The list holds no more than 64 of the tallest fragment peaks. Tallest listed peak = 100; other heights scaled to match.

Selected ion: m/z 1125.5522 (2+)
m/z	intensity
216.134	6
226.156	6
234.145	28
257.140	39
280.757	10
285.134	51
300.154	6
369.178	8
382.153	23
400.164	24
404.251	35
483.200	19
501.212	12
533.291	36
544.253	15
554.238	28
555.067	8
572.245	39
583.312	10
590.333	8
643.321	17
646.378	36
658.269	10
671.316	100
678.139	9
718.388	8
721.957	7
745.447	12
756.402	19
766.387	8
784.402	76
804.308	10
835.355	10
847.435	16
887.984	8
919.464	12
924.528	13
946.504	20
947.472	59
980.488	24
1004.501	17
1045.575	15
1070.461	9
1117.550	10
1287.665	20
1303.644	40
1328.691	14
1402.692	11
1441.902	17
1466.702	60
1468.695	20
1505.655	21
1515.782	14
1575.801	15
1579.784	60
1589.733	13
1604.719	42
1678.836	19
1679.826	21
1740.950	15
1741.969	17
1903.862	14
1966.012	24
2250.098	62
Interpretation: HFDTAVLYGNEEEVIEGISK
Confidence: secure, 99%
Elemental formula: C100H152N24O35; Theoretical neutral mass: 2249.0852 Da; Precursor mass error: +2.1 ppm; Intensity explained: 72%; Bonds covered: 14 of 19; Source protein: 2-dehydropantolactone reductase (CAALFM_C306860CA, Q5ADM5); Organism: Candida albicans; Measured neutral mass: 2249.090 Da
Annotation:
234.145 → y2
404.251 → y4
533.291 → y5
646.378 → y6
745.447 → y7
1303.644 → y12
1466.702 → y13
1579.784 → y14
1678.836 → y15
285.134 → b2
400.164 → b3
501.212 → b4
572.245 → b5
671.316 → b6
784.402 → b7
947.472 → b8
1004.501 → b9
1505.655 → b13
1604.719 → b14
1903.862 → b17
216.134 → y2-H2O
643.321 → y12-H2O²⁺
382.153 → b3-H2O
483.200 → b4-H2O
554.238 → b5-H2O
766.387 → b7-H2O
257.140 → a2
544.253 → a5
756.402 → a7
919.464 → a8
2250.098 → precursor
300.154 → int IEG
1679.826 → y15 iso1

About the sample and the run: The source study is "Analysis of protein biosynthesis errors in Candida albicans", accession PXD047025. The sample under study is from Candida albicans. The sample: strain: T0; genotype: wild type; material: cells; medium: YPD; time: exponential phase (OD 1.0-1.5). Enzyme used for proteolysis: trypsin. Acquired on Q Exactive.